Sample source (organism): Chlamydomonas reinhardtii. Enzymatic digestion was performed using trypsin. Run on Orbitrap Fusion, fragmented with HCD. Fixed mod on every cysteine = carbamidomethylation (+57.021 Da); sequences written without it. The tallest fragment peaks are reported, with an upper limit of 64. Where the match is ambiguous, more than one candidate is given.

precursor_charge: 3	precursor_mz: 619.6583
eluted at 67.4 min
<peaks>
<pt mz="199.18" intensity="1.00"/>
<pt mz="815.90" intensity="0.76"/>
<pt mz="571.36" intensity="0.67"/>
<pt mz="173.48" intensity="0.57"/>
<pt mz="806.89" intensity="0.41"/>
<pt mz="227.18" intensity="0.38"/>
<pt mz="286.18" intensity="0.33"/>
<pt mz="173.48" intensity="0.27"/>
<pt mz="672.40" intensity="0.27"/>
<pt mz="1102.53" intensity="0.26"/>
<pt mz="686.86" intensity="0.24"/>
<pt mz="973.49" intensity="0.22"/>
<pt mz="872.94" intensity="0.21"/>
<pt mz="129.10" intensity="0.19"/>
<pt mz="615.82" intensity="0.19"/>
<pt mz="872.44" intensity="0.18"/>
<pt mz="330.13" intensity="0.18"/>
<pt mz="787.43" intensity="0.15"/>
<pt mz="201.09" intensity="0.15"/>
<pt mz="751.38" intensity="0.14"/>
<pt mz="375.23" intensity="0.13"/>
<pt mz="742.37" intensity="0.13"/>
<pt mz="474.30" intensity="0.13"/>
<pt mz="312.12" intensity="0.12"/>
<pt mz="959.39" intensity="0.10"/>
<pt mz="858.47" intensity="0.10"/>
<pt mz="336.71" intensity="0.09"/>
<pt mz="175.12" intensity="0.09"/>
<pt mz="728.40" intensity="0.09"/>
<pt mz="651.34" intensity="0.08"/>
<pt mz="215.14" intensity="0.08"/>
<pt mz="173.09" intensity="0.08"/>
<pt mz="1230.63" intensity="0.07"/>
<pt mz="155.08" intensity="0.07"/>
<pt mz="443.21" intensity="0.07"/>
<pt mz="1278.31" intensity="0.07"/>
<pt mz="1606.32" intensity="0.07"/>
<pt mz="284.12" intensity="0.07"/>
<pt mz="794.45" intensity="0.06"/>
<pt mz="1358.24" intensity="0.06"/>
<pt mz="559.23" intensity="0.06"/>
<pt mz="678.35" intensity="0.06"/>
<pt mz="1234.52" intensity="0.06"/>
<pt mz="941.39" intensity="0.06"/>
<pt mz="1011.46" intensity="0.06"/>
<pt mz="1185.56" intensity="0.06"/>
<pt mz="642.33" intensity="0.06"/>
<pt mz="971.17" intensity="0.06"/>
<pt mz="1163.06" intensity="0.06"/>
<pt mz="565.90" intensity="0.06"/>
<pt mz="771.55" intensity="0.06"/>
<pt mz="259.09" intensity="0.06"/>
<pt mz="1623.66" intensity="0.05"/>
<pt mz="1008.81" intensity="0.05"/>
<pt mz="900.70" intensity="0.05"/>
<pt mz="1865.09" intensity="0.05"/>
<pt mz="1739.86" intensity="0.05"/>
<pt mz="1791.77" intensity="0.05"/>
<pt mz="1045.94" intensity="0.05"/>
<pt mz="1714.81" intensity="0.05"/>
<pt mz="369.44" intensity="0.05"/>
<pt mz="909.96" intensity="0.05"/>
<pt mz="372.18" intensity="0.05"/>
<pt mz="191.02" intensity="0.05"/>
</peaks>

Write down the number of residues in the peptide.
It contains 17 residues.

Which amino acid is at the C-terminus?
Arginine, written R.

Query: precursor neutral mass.
Take the m/z, subtract 1.00728, multiply what remains by 3, and you get 1855.953 Da.

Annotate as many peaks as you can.
a2 199.18; y15^2 815.90; y5 571.36; y15-H2O^2 806.89; b2 227.18; y5^2 286.18; y6 672.40; y10 1102.53; y13^2 686.86; y9 973.49; y16^2+i 872.94; y11^2 615.82; y16^2 872.44; internal EEA 330.13; y7 787.43; internal EA 201.09; y14^2 751.38; y3 375.23; y14-H2O^2 742.37; y4 474.30; internal EEA-H2O 312.12; y8 858.47; y6^2 336.71; y1 175.12; y12^2 651.34; internal EA-CO 173.09; y11 1230.63; internal LEEA 443.21; b11 1185.56; y12-H2O^2 642.33; internal EE 259.09; internal LEE 372.18

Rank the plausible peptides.
1. LLEEAAKEDADTPVSLR (0.99)

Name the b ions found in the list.
b2 and b11.

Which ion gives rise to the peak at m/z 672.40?
m/z 672.40, ion y6, the last 6 residues (TPVSLR), charge 1+.

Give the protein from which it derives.
Uncharacterized protein (CHLRE_05g248100v5, A0A2K3DS08), residues 143 to 159.